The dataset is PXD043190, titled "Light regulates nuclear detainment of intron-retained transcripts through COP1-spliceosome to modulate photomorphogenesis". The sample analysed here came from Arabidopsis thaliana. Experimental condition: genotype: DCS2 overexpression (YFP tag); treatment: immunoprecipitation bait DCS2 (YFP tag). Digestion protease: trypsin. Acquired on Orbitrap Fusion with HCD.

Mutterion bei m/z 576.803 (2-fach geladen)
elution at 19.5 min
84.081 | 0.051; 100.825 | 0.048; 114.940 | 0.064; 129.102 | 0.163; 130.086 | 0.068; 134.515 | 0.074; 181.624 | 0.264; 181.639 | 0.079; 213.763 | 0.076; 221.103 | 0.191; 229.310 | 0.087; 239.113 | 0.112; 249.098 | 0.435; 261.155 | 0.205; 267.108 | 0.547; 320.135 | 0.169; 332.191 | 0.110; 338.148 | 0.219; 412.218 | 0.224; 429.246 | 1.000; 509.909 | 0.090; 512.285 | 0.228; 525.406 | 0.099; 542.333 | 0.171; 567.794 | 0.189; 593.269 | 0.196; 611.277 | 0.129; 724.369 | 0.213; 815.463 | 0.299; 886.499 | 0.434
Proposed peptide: EHASSVLPANK
Est. probability: 0.99
Mods: none
Chemical formula: C49H81N15O17
Theoretical neutral mass: 1151.5935 Da
Matched intensity: 83%
Bonds covered: 7 of 10
Stretches of unproven order: S4-V6, N10-K11
Ion assignments: 84.081 Imm-K-NH3, 129.102 y1-H2O+, 130.086 y1-NH3+, 239.113 a2+, 249.098 b2-H2O+, 261.155 y2+, 267.108 b2+, 320.135 b3-H2O+, 332.191 y3+, 338.148 b3+, 412.218 y4-NH3+, 429.246 y4+, 512.285 y10++, 542.333 y5+, 567.794 precursor-H2O++, 593.269 b6-H2O+, 611.277 b6+, 724.369 b7+, 815.463 y8+, 886.499 y9+